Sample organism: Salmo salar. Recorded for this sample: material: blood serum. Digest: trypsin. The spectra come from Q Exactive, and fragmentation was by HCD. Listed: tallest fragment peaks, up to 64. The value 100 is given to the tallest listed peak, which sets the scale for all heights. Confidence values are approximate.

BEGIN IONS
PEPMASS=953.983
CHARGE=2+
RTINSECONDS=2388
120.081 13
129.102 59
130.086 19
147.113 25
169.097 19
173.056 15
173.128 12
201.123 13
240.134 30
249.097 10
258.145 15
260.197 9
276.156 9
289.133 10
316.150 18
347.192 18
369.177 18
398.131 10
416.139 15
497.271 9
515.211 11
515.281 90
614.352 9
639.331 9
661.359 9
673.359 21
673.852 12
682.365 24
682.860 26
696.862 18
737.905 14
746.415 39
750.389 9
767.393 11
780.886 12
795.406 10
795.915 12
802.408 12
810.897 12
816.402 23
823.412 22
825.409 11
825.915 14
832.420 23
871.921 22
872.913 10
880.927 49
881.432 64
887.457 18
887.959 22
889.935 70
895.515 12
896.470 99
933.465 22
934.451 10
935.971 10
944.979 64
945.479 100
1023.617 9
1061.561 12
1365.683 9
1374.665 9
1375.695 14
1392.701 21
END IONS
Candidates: unassigned
Measured neutral mass: 1905.951 Da